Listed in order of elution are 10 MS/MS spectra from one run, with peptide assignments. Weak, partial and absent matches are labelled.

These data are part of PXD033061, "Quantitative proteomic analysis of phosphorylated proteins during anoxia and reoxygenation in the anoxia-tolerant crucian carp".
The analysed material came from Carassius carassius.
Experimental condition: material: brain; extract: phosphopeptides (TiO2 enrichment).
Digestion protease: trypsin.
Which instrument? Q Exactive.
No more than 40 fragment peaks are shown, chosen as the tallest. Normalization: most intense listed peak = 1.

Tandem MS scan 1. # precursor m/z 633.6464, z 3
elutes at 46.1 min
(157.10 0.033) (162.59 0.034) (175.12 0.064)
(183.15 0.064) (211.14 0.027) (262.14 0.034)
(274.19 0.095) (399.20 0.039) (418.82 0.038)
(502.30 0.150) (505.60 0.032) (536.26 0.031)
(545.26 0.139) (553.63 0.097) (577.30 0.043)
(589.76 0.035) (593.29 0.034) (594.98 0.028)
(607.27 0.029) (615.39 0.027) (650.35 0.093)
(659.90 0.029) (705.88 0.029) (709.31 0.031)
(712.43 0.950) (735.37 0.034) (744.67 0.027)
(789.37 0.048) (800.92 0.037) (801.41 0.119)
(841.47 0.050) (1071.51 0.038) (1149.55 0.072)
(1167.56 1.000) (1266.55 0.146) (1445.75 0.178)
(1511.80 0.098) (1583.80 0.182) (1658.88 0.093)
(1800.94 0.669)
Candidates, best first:
1. AAFTKDES[Phospho]KEPIVEVR (high)
Mass error: -0.7 ppm
Cleavages seen: 5 of 15
Observed mass: 1897.917 Da
Peaks accounted for: y1 (175.12), y2 (274.19), y4 (502.30), y6 (712.43), y7 (841.47), y12-H3PO4 2+ (705.88), y13-H3PO4 (1511.80), y14-H3PO4 (1658.88), b10-H3PO4 2+ (545.26)

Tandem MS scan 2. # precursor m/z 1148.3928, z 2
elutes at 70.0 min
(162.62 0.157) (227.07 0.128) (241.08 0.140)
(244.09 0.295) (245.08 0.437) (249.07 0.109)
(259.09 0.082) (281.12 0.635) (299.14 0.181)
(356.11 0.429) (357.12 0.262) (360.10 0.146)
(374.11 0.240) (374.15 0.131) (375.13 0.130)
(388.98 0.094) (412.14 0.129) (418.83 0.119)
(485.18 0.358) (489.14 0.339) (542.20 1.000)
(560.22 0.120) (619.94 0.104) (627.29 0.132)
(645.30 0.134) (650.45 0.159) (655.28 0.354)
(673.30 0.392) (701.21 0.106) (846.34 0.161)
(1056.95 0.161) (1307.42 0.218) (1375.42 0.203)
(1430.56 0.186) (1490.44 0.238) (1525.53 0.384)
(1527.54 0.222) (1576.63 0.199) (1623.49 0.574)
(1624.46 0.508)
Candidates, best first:
1. EGGMQGISMKDS[Phospho]DEEDEEDD (moderate)
2. EGGMQGIS[Phospho]MKDSDEEDEEDD (very low)
Observed mass: 2294.771 Da
Peaks accounted for (best match): y2 (249.07), y13 (1623.49), b3 (244.09), b4 (375.13), b6 (560.22), b7 (673.30), y3-H2O (360.10), y4-H2O (489.14), y13-H3PO4 (1525.53), b4-H2O (357.12), b5-H2O (485.18), b6-H2O (542.20), b7-H2O (655.28), b14-H2O (1527.54), b15-H3PO4 (1576.63), b16-H3PO4 2+ (846.34), a7 (645.30), internal DE-H2O (227.07), internal EE-H2O (241.08), internal DE (245.08), internal EE (259.09)

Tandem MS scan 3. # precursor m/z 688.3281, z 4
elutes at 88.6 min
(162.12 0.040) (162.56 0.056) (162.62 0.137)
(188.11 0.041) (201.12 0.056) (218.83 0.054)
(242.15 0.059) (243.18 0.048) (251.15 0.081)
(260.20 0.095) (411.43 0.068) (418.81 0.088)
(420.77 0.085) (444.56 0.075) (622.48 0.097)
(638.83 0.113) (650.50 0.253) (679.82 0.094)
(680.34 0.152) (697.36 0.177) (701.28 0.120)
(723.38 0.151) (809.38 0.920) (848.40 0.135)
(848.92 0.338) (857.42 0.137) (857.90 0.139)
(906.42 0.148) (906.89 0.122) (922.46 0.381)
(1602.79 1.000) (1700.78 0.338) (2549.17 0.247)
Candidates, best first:
1. IHVSDQELQSASASIDDS[Phospho]RLEELK (very low)
2. IHVSDQELQSASAS[Phospho]IDDSRLEELK (very low)
3. IHVSDQELQSAS[Phospho]ASIDDSRLEELK (very low)
4. IHVSDQELQS[Phospho]ASASIDDSRLEELK (very low)
Observed mass: 2749.283 Da
Peaks accounted for (best match): y2 (260.20), y15 (1700.78), b2 (251.15), b6 (680.34), b7 (809.38), b8 (922.46), y15-H3PO4 (1602.79), y16-NH3 2+ (906.42), internal SI (201.12), internal LQ (242.15)

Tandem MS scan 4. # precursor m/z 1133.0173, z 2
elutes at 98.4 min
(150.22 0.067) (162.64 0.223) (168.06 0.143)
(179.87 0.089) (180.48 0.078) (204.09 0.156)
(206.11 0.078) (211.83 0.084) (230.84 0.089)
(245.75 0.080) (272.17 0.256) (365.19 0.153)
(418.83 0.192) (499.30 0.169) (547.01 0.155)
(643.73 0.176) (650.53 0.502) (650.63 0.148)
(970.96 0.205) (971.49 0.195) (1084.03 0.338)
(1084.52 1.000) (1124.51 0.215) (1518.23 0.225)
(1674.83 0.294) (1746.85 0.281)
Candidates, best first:
1. NLHQSGFSLSGS[Phospho]QIDDNIPR (very low)
2. NLHQSGFSLS[Phospho]GSQIDDNIPR (very low)
3. NLHQSGFS[Phospho]LSGSQIDDNIPR (very low)
4. NLHQS[Phospho]GFSLSGSQIDDNIPR (very low)
Observed mass: 2264.020 Da
Peaks accounted for (best match): y2 (272.17), y4 (499.30), b3 (365.19), y16-H3PO4 (1674.83), p-H3PO4 2+ (1084.03), p-NH3 2+ (1124.51)

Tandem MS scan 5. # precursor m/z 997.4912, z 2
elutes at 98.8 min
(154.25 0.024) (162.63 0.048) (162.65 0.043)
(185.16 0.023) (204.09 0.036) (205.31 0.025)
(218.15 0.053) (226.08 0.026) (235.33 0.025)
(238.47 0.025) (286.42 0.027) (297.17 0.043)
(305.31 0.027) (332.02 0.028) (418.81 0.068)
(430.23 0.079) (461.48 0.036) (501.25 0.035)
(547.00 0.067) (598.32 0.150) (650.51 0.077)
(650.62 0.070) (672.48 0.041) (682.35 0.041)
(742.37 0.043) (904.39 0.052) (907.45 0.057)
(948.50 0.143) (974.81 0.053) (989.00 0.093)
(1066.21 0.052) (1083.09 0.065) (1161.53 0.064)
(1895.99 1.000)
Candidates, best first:
1. RAS[Phospho]GQAFEVILGSPAPDAK (moderate)
2. RASGQAFEVILGS[Phospho]PAPDAK (very low)
Observed mass: 1992.968 Da
Peaks accounted for (best match): y2 (218.15), y4 (430.23), y6 (598.32), y8 (742.37), b3-H3PO4 (297.17), p-H3PO4 2+ (948.50)

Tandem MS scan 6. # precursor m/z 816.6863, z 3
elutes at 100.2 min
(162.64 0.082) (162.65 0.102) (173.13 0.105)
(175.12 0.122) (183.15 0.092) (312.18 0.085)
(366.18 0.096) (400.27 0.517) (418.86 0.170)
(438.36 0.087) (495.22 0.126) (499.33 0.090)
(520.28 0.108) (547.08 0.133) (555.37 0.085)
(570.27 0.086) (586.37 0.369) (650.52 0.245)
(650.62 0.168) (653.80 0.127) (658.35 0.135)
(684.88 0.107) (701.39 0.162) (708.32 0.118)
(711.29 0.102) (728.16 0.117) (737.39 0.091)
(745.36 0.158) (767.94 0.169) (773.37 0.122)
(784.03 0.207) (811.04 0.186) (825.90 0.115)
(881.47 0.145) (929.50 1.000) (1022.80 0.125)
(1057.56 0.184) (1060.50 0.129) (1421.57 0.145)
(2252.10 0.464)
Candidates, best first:
1. DLHES[Phospho]SFS[Phospho]LSGAQIDDSVPKR (very low)
2. DLHES[Phospho]SFSLS[Phospho]GAQIDDSVPKR (very low)
3. DLHESSFS[Phospho]LS[Phospho]GAQIDDSVPKR (very low)
4. DLHESS[Phospho]FSLS[Phospho]GAQIDDSVPKR (very low)
Observed mass: 2447.037 Da
Peaks accounted for (best match): y1 (175.12), y3 (400.27), y4 (499.33), y5 (586.37), y6 (701.39), y8 (929.50), y9 (1057.56), b3 (366.18), b4 (495.22), y9-H2O 2+ (520.28), b13-H3PO4 (1421.57), b13-H3PO4 2+ (711.29), p-H3PO4 3+ (784.03)

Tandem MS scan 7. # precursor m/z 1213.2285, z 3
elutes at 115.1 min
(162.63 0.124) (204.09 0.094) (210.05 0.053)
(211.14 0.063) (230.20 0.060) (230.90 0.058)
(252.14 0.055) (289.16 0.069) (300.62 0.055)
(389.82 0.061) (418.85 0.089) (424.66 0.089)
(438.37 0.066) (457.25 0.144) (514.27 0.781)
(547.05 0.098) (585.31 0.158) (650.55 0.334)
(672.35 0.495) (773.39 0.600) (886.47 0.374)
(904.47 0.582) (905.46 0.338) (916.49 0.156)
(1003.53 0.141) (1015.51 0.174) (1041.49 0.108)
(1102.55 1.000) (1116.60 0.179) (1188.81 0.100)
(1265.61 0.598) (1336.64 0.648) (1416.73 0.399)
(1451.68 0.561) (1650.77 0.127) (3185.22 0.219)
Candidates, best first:
1. STPTRPYISITAQSS[Phospho]TESAQDAYSELTSAGPANR (very low)
2. STPTRPYISITAQSST[Phospho]ESAQDAYSELTSAGPANR (very low)
3. STPTRPYISITAQSSTES[Phospho]AQDAYSELTSAGPANR (very low)
4. STPTRPYISITAQS[Phospho]STESAQDAYSELTSAGPANR (very low)
Observed mass: 3636.664 Da
Peaks accounted for (best match): y2 (289.16), y4 (457.25), y5 (514.27), y6 (585.31), y7 (672.35), y8 (773.39), y9 (886.47), y10 (1015.51), y11 (1102.55), y12 (1265.61), y13 (1336.64), y14 (1451.68), y16 (1650.77), b8 (916.49), b9 (1003.53), b10 (1116.60), b13 (1416.73)

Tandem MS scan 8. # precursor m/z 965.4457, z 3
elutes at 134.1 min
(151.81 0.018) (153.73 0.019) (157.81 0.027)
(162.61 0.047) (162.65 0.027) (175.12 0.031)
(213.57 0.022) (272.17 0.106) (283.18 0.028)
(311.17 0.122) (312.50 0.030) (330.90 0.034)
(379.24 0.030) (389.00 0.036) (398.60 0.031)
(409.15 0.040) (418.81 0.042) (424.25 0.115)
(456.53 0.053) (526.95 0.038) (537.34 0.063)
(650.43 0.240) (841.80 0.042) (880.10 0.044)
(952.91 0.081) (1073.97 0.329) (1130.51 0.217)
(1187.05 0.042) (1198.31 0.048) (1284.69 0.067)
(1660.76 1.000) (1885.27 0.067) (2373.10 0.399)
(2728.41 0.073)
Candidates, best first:
1. GIS[Phospho]ALLLNQEDPEGQMTVEEEEARR (high)
Mass error: -0.4 ppm
Cleavages seen: 7 of 24
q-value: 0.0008
Observed mass: 2893.315 Da
Peaks accounted for: y1 (175.12), y14 (1660.76), y16 2+ (952.91), y18 2+ (1073.97), y19 2+ (1130.51), y20 (2373.10), y20 2+ (1187.05), b4 (409.15), b4-H3PO4 (311.17), b5-H3PO4 (424.25), b6-H3PO4 (537.34), b7-H3PO4 (650.43)

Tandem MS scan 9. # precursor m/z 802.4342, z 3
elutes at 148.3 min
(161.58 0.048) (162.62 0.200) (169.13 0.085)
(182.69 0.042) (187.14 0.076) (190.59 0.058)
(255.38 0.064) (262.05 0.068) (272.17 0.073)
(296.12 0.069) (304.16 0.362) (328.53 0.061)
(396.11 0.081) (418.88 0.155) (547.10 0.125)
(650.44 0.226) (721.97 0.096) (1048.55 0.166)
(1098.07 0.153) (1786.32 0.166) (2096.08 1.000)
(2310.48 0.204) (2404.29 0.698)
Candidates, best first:
1. IPVGPETLGRIMNVIGEPIDER (low)
Observed mass: 2404.281 Da
Peaks accounted for: y2 (304.16), y19 (2096.08), y19 2+ (1048.55), y20 2+ (1098.07)

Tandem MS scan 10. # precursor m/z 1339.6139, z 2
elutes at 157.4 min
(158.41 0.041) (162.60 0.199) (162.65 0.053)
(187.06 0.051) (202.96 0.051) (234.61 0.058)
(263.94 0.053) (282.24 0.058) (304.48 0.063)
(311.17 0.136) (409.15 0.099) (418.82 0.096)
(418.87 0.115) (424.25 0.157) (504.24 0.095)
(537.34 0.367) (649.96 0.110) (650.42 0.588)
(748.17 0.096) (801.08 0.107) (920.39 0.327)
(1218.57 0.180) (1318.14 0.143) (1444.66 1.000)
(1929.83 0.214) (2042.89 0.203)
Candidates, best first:
1. GIS[Phospho]ALLLNQEDPEGQLSAEEEEAR (high)
Mass error: +0.5 ppm
Cleavages seen: 5 of 23
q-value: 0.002
Observed mass: 2677.213 Da
Peaks accounted for: y4 (504.24), y8 (920.39), y11 (1218.57), y13 (1444.66), b4 (409.15), b4-H3PO4 (311.17), b5-H3PO4 (424.25), b6-H3PO4 (537.34), b7-H3PO4 (650.42)